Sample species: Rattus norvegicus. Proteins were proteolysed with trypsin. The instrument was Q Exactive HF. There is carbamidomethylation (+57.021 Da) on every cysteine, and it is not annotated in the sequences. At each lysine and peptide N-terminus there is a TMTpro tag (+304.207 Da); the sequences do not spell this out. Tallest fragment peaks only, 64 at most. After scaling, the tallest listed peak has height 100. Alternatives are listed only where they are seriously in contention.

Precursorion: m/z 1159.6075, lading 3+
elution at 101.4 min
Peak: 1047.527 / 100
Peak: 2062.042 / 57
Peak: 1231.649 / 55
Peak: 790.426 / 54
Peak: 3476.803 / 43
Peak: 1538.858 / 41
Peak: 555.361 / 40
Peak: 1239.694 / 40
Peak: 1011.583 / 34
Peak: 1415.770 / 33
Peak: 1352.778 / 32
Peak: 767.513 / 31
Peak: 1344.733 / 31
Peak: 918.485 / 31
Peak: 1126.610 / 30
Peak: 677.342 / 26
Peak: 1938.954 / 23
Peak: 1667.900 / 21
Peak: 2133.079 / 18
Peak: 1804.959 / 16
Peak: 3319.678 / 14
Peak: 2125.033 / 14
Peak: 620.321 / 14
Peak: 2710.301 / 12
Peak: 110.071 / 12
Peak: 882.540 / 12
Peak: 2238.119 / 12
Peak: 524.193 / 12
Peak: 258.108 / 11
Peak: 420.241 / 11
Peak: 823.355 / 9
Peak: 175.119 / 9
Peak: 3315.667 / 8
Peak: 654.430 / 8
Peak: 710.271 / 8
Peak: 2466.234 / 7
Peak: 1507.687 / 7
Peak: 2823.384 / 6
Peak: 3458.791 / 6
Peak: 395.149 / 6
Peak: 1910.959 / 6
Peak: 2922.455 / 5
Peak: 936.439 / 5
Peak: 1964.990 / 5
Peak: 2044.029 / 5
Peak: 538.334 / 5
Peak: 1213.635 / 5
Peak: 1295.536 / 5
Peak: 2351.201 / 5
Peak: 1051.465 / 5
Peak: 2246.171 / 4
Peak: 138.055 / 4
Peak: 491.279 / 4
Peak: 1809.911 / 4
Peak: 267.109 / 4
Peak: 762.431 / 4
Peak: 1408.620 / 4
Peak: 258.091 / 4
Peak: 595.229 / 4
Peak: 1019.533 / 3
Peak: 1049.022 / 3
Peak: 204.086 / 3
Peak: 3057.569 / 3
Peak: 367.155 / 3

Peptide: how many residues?
28 amino acid residues.

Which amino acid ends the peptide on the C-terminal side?
Arginine [R].

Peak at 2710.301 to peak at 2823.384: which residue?
The gap equals 113.083 and corresponds to leucine or isoleucine (L/I), which has a residue mass of 113.084.

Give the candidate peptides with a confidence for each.
DAEGLQELALAPCHEWLLDEDLVPVLAR
Certainty: 99%

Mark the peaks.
[(110.071, "immonium H"), (175.119, "y1"), (258.091, "PC internal"), (258.108, "QE internal"), (267.109, "HE internal"), (395.149, "PCH internal"), (420.241, "b1"), (491.279, "b2"), (524.193, "PCHE internal"), (538.334, "y5-NH3"), (555.361, "y5"), (620.321, "b3"), (654.430, "y6"), (677.342, "b4"), (710.271, "PCHEW internal"), (762.431, "a5"), (767.513, "y7"), (790.426, "b5"), (823.355, "PCHEWL internal"), (882.540, "y8"), (918.485, "b6"), (1011.583, "y9"), (1019.533, "a7"), (1047.527, "b7"), (1126.610, "y10"), (1213.635, "b9-H2O"), (1231.649, "b9"), (1239.694, "y11"), (1344.733, "b10"), (1352.778, "y12"), (1415.770, "b11"), (1538.858, "y13"), (1667.900, "y14"), (1804.959, "y15"), (1809.911, "b14"), (1910.959, "a15"), (1938.954, "b15"), (1964.990, "y16"), (2044.029, "y17-H2O"), (2062.042, "y17"), (2125.033, "b16"), (2133.079, "y18"), (2238.119, "b17"), (2246.171, "y19"), (2351.201, "b18"), (2466.234, "b19"), (2710.301, "b21"), (2823.384, "b22"), (2922.455, "b23"), (3057.569, "y27"), (3476.803, "p")]

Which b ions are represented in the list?
b1, b2, b3, b4, b5, b6, b7, b9, b10, b11, b14, b15, b16, b17, b18, b19, b21, b22 and b23.

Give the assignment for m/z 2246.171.
Assignment for m/z 2246.171: y19, i.e. the last 19 residues (LAPCHEWLLDEDLVPVLAR), charge 1+.